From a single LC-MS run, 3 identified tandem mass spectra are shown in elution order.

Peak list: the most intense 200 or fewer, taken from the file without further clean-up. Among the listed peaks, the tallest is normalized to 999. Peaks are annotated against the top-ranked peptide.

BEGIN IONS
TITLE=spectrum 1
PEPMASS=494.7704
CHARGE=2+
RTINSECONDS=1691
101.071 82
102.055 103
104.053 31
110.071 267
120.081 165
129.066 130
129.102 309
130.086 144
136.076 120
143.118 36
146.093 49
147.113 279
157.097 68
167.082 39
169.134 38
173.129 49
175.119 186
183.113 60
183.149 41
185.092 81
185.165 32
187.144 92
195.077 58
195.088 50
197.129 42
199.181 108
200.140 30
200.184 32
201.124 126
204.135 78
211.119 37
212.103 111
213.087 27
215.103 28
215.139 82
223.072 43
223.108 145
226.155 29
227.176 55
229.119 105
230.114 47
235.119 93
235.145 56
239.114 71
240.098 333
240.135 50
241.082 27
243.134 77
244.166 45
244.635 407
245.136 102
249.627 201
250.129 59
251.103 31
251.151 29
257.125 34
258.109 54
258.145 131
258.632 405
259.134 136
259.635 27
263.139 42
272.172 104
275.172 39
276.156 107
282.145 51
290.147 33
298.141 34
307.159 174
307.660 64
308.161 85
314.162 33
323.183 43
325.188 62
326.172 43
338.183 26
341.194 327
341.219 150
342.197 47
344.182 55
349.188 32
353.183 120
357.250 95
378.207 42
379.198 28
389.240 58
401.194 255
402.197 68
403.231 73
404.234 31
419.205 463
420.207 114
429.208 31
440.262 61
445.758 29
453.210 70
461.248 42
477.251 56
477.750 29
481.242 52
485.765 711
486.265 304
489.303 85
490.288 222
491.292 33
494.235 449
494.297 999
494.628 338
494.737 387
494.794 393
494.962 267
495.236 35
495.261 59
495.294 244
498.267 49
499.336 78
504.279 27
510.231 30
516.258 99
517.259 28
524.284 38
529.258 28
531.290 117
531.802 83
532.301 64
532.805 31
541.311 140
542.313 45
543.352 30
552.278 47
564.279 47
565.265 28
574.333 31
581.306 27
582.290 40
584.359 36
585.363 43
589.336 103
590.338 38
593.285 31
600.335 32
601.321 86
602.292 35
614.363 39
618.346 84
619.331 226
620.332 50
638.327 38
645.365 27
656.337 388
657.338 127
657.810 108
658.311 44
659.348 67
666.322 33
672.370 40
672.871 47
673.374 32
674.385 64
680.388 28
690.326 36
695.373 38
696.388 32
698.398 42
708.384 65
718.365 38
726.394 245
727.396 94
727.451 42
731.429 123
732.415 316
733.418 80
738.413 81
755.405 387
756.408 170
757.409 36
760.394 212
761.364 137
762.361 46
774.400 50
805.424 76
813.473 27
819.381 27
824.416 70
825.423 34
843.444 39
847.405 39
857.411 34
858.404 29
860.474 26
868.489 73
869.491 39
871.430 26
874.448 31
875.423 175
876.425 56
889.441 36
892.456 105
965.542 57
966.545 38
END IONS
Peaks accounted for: 147.113 y1+ +K, 276.156 y2+ +E, 389.240 y3+ +L, 490.288 y4+ +T, 619.331 y5+ +E, 732.415 y6+ +L, 860.474 y7+ +Q, 257.125 b2+ +QQ, 129.102 y1-H2O+, 130.086 y1-NH3+, 258.145 y2-H2O+, 601.321 y5-H2O+, 843.444 y7-NH3+, 239.114 b2-H2O+, 240.098 b2-NH3+, 353.183 b3-NH3+, 481.242 b4-H2O+, 582.290 b5-H2O+, 695.373 b6-H2O+, 824.416 b7-H2O+, 101.071 a1+, 485.765 parent-H2O++, 326.172 internal LET-H2O, 344.182 internal LET, 102.055 immonium E, 486.265 parent-H2O++ M+1, 491.292 y4+ M+1, 620.332 y5+ M+1, 733.418 y6+ M+1, 825.423 b7-H2O+ M+1
Candidate: QQLETLEK [secure]
Elemental formula: C42H73N11O16 | Mass error: +2.6 ppm | Bonds covered: 7 of 7 | Order not fixed by the main ion series: none

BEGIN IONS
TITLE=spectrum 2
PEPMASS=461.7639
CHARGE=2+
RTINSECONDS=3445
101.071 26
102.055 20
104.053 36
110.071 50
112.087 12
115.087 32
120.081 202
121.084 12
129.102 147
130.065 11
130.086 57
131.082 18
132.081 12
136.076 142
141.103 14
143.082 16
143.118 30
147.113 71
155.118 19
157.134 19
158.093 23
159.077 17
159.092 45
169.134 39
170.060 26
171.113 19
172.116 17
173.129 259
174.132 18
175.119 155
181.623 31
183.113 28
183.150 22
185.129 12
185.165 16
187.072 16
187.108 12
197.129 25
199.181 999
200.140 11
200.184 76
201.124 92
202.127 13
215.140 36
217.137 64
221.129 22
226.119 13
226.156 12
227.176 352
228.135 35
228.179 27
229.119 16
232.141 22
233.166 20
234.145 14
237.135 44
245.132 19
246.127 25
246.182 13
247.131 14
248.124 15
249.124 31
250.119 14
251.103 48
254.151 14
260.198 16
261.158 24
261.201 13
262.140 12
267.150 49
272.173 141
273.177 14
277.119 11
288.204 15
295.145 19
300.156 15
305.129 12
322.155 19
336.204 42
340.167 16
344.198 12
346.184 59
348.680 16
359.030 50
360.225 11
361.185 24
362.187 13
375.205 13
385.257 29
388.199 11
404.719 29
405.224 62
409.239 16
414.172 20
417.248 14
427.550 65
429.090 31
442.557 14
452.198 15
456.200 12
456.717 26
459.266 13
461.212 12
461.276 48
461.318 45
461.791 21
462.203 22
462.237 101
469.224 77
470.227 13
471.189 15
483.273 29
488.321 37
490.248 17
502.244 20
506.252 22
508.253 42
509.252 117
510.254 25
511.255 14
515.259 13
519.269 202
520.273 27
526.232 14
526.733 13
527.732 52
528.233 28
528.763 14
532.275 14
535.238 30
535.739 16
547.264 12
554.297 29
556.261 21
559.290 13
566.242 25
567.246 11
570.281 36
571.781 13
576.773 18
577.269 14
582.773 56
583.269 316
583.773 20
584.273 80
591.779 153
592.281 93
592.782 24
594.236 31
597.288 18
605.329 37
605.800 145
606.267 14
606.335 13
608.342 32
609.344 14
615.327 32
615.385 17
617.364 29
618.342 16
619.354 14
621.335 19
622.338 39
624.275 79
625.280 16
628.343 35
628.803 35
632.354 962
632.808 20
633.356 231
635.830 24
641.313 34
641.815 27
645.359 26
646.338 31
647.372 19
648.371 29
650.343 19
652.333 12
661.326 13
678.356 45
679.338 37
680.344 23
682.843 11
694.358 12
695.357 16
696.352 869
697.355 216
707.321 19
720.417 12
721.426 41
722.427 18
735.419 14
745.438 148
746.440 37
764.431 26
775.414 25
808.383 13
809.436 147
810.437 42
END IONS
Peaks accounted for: 175.119 y1+ +R, 322.155 y2+ +M[Oxidation], 469.224 y3+ +F, 583.269 y4+ +N, 696.352 y5+ +L, 348.680 y5++, 809.436 y6+ +I, 405.224 y6++, 227.176 b2+ +II, 158.093 y1-NH3+, 305.129 y2-NH3+, 452.198 y3-NH3+, 519.269 y4-CH4SO+, 566.242 y4-NH3+, 632.354 y5-CH4SO+, 340.167 y5-NH3++, 745.438 y6-CH4SO+, 199.181 a2+, 375.205 internal LNF, 104.053 immonium M, 112.087 immonium R-NH3, 120.081 immonium F, 121.084 immonium F M+1, 200.184 a2+ M+1, 228.179 b2+ M+1, 470.227 y3+ M+1, 520.273 y4-CH4SO+ M+1, 567.246 y4-NH3+ M+1, 584.273 y4+ M+1, 633.356 y5-CH4SO+ M+1, 697.355 y5+ M+1, 746.440 y6-CH4SO+ M+1, 810.437 y6+ M+1
Candidate: IILNFM[Oxidation]R [secure]
Elemental formula: C42H71N11O10S | Mass error: +2.9 ppm | Bonds covered: 6 of 6 | Order not fixed by the main ion series: none
Probable second peptide in the scan: EGLLFEGR (2+), giving 187.072 b2+, 232.141 y2+, 300.156 b3+, 361.185 y3+, 508.253 y4+, 621.335 y5+

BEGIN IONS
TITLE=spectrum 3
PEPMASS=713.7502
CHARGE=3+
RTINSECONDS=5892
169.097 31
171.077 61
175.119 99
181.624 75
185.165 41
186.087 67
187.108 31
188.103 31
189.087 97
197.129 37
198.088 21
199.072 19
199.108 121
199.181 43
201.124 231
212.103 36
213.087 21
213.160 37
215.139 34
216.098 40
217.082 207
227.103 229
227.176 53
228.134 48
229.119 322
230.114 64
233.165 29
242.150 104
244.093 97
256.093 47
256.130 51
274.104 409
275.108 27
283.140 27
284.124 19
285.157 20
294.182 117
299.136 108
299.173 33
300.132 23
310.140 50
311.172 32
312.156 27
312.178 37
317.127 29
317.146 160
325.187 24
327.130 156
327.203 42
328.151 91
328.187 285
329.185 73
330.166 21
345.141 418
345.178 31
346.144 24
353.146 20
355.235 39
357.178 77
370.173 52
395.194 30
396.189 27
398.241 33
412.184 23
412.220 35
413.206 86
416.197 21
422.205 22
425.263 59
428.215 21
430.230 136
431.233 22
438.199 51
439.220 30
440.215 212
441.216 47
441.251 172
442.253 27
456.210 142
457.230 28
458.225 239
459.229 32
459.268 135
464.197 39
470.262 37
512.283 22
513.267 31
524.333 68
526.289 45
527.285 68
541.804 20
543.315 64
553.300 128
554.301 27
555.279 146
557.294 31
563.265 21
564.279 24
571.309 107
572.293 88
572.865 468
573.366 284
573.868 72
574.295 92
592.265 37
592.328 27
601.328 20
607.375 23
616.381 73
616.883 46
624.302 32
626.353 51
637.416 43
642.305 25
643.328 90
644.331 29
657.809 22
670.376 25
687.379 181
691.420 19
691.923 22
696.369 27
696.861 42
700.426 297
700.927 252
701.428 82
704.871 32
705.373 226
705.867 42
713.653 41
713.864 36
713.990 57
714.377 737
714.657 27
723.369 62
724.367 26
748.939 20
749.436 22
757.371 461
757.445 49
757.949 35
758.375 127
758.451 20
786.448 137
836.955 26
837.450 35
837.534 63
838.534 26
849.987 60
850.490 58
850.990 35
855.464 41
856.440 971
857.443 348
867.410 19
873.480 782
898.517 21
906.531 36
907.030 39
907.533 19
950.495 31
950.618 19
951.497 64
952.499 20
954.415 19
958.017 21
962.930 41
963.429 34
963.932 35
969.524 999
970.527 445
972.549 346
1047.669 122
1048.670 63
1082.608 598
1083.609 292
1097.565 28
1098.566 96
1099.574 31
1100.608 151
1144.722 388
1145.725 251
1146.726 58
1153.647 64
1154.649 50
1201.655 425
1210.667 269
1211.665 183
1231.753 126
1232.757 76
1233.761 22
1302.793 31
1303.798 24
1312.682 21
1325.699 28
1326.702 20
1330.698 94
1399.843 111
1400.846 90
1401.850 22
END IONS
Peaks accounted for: 175.119 y1+ +R, 312.178 y2+ +H, 425.263 y3+ +L, 524.333 y4+ +V, 637.416 y5+ +L, 837.534 y7+ +SL, 950.618 y8+ +I, 1047.669 y9+ +P, 1144.722 y10+ +P, 572.865 y10++, 1231.753 y11+ +S, 616.381 y11++, 1302.793 y12+ +A, 1399.843 y13+ +P, 700.426 y13++, 757.445 y14++ +N, 849.987 y16++ +NA, 906.531 y17++ +I, 229.119 b2+ +DI, 328.187 b3+ +V, 626.353 b6+ +INA, 837.450 b8+ +NP, 607.375 y11-H2O++, 691.420 y13-H2O++, 748.939 y14-NH3++, 723.369 b7-NH3+, 201.124 a2+, 256.130 internal PAS, 283.140 internal ANP, 299.173 internal INA, 300.132 internal NAN, 327.203 internal VIN, 370.173 internal NPAS, 398.241 internal VINA, 573.366 y10++ M+1, 573.868 y10++ M+2, 616.883 y11++ M+1, 691.923 y13-H2O++ M+1, 700.927 y13++ M+1, 701.428 y13++ M+2, 724.367 b7-NH3+ M+1, 749.436 y14-NH3++ M+1, 757.949 y14++ M+1, 758.451 y14++ M+2, 838.534 y7+ M+1, 850.490 y16++ M+1, 850.990 y16++ M+2, 907.030 y17++ M+1, 907.533 y17++ M+2, 1048.670 y9+ M+1, 1145.725 y10+ M+1, 1146.726 y10+ M+2, 1232.757 y11+ M+1, 1233.761 y11+ M+2, 1303.798 y12+ M+1, 1400.846 y13+ M+1, 1401.850 y13+ M+2
Candidate: DIVINANPASPPISLLVLHR [secure]
Elemental formula: C97H163N27O27 | Mass error: +3.5 ppm | Bonds covered: 16 of 19 | Protein: Aminoacyl tRNA synthase complex-interacting multifunctional protein 2 (AIMP2, Q9WVM7) | Protein's organism: Cricetulus griseus | Order not fixed by the main ion series: D1-I2, N5-A6, S14-L15

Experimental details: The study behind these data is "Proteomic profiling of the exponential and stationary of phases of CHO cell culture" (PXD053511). The biological material was derived from Cricetulus griseus. A non-antibody-producing CHO-K1GS cell line was grown in shake flasks to compare the proteome of exponential and stationary growth phases. Cells were harvested at 96 h (exponential, n = 4 flasks) and at 168 h (stationary, n = 4 flasks) after seeding. The sample: strain: CHO-K1GS (non-antibody producing); material: cell pellet; medium: CD FortiCHO with 4 mM L-glutamine; treatment: cycloheximide before harvest; dose: 100 µg/ml for 5 min; time: 96 h (exponential phase). The protease used was trypsin. Instrument and fragmentation method: Orbitrap Eclipse, HCD.